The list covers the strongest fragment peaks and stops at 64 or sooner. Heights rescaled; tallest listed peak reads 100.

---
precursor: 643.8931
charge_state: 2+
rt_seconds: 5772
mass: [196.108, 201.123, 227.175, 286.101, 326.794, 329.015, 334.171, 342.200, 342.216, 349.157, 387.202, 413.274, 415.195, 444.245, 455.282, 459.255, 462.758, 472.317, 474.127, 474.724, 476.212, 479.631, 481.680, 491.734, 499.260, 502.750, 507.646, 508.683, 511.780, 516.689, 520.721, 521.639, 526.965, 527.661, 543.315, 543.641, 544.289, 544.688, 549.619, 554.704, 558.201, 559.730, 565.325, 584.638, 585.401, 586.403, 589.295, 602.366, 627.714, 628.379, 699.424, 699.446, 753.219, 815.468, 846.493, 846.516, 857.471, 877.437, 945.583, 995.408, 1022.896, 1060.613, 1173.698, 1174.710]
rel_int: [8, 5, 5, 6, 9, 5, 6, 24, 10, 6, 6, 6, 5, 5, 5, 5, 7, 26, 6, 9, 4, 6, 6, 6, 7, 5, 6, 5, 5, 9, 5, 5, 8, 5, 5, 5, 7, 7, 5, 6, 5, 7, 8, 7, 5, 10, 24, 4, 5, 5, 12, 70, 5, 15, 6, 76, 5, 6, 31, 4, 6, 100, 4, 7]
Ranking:
1. ILDVFNIILAR (99%)
Formula: C61H103N15O15; Monoisotopic mass: 1285.7758 Da; Precursor error: -3.2 ppm; Bond coverage: 7 of 10; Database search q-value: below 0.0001; Species: Bos taurus; Observed mass: 1285.772 Da; Order not shown by the fragments: I8-R11
Fragment annotation:
- 472.317: y4
- 585.401: y5 +I
- 699.446: y6 +N
- 846.516: y7 +F
- 945.583: y8 +V
- 1060.613: y9 +D
- 1173.698: y10 +L
- 227.175: b2 +IL
- 342.200: b3 +D
- 815.468: b7
- 342.216: y3-17
- 476.212: internal DVFN

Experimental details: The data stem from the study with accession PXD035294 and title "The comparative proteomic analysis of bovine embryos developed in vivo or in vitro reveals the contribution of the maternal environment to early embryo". The sample analysed here came from Bos taurus. The sample: material: pool of 4 embryos; time: 4-6 cell stage. The proteins were cleaved with trypsin. Analysis was carried out on timsTOF.